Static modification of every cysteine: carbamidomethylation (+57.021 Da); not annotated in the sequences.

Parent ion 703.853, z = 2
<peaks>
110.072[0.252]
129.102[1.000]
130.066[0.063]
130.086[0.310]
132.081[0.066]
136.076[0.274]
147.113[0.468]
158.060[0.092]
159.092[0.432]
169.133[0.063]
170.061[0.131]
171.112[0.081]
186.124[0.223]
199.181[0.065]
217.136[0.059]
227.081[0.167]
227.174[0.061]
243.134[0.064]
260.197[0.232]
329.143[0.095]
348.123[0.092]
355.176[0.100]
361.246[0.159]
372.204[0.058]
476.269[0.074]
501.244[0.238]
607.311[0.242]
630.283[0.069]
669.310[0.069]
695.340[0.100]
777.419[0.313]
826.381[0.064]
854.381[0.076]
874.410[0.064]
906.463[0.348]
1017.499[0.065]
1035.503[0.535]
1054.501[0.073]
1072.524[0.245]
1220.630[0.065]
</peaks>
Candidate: WGKEEGIMDTIK
Posterior probability: 0.99
Modified residues: none
Formula: C62H99N15O20S
Cleavages seen: 9 of 11
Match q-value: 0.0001
Observed mass: 1405.691 Da
Order not fixed by the main ion series: G2-K3, G6-I7
Interpreted peaks: 129.102 is y1-H2O | 130.086 is y1-NH3 | 147.113 is y1 | 159.092 is imm. W | 171.112 is int. GI | 186.124 is int. GK | 260.197 is y2 | 348.123 is int. MDT | 355.176 is b3-NH3 | 361.246 is y3 | 372.204 is b3 | 476.269 is y4 | 501.244 is b4 | 607.311 is y5 | 630.283 is b5 | 695.340 is precursor-NH3²⁺ | 777.419 is y7 | 906.463 is y8 | 1017.499 is y9-H2O | 1035.503 is y9 | 1220.630 is y11

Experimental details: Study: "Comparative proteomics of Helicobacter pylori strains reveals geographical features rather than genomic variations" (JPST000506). Sample details: organism: Helicobacter pylori. The peptides come from proteins digested with trypsin.